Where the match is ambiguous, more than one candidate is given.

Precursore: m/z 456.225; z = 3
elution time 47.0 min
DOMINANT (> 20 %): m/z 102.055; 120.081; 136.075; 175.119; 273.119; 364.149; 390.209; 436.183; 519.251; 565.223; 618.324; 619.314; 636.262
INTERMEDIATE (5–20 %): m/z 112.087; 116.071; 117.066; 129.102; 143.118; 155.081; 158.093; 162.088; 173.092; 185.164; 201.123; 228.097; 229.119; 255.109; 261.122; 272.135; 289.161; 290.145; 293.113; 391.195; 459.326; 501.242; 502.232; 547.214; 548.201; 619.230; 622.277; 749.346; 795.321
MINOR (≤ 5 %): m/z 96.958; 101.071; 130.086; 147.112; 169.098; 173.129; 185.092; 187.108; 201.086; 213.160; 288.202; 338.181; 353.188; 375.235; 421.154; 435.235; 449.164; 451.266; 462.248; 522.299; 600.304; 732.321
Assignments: 175.119 (y1); 289.161 (y2); 390.209 (y3); 519.251 (y4); 618.324 (y5); 273.119 (b2); 436.183 (b3); 565.223 (b4); 636.262 (b5); 749.346 (b6); 158.093 (y1-17); 272.135 (y2-17); 501.242 (y4-18); 600.304 (y5-18); 255.109 (b2-18); 547.214 (b4-18); 548.201 (b4-17); 619.230 (b5-17); 732.321 (b6-17); 117.066 (a1); 173.092 (EA-28 internal); 185.164 (LV-28 internal); 201.086 (EA internal); 201.123 (VE-28 internal); 213.160 (LV internal); 229.119 (VE internal); 293.113 (YE internal); 364.149 (YEA internal); 101.071 (immonium Q); 102.055 (immonium E); 112.087 (immonium R-17); 136.075 (immonium Y)
Putative IDs: {"[Carbamidomethyl]-SQYEALVETNR": 0.75}
Precursor neutral mass: 1365.653 Da

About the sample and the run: Sampled organism(s): Homo sapiens. Protein cleavage by trypsin. Precursors were fragmented using HCD; instrument: Q Exactive.